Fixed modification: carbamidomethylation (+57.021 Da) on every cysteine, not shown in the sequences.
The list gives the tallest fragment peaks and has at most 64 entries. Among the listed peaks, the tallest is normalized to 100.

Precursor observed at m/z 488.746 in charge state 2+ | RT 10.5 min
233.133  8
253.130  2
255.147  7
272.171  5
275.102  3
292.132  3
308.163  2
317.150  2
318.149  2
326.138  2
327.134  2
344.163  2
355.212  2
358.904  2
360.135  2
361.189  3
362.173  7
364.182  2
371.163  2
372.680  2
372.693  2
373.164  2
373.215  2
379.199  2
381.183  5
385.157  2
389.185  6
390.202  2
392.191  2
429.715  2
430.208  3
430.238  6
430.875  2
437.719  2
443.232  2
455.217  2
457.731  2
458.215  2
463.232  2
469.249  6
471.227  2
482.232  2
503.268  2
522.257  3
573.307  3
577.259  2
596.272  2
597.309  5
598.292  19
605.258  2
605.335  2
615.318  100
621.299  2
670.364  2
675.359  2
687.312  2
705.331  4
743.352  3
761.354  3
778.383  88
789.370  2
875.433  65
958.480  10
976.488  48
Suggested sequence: TPYQGGTPR
Reliability: 0.99
PTMs: none; Monoisotopic mass: 975.4774 Da; Explained intensity: 76%; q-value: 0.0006; Species: Caulobacter vibrioides; Observed mass: 975.477 Da
Fragment ions:
y2 +PR 272.171
y3 +T 373.215
y4 +G 430.238
y6 +QG 615.318
y6²⁺ 308.163
y7 +Y 778.383
y8 +P 875.433
b3 +TPY 362.173
y2-NH3 255.147
y3-H2O 355.212
y5-H2O 469.249
y6-H2O 597.309
y6-NH3 598.292
y7-NH3 761.354
y7-NH3²⁺ 381.183
b3-H2O 344.163
b7-H2O 687.312
prec 976.488

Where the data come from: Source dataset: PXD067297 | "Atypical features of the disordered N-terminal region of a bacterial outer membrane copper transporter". The sample comes from Caulobacter vibrioides NA1000. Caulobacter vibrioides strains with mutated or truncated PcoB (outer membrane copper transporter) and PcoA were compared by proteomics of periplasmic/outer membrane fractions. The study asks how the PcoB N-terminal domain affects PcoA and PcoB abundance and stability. Conditions of this sample: strain: NA1000; medium: PYE. Proteolysis: trypsin. Recorded on timsTOF Pro.